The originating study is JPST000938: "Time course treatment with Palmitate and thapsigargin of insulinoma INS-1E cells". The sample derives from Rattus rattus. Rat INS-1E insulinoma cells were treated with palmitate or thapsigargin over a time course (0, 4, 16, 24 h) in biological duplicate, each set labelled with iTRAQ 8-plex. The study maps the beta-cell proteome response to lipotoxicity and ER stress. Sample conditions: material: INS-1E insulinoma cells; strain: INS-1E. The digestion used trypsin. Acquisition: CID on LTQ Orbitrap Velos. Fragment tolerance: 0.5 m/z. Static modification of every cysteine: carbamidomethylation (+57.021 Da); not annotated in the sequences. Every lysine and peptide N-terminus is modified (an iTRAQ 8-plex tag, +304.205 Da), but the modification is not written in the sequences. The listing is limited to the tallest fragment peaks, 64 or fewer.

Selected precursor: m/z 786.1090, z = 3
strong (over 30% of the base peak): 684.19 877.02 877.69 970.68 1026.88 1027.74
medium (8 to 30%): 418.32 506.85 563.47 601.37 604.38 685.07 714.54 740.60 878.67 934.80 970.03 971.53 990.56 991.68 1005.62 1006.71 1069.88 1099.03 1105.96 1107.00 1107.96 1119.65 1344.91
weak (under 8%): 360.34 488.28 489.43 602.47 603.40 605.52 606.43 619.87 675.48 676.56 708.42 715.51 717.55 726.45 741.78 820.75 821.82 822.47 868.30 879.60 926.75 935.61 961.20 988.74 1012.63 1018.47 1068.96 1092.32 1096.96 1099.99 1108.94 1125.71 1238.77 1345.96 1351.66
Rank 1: LADLASDLLLQYLLQGGAR + a sodium ion in place of a proton (+21.982 Da) (site open)
How sure: fairly confident, 90%
Close rivals: none found
Ion assignments: 360.34 = y4; 418.32 = b1; 488.28 = y5; 489.43 = b2; 506.85 = b7^2+; 563.47 = b8^2+; 601.37 = y6; 602.47 = y6 isotope; 604.38 = b3; 605.52 = b3 isotope; 619.87 = b9^2+; 676.56 = b10^2+; 714.54 = y7; 715.51 = y7 isotope; 717.55 = b4; 740.60 = b11^2+; 877.02 = y16^2+; 934.80 = y17^2+; 961.20 = y18-H2O^2+; 970.03 = y18^2+; 1005.62 = y9; 1006.71 = y9 isotope; 1012.63 = b7; 1125.71 = b8; 1238.77 = b9; 1344.91 = y12; 1345.96 = y12 isotope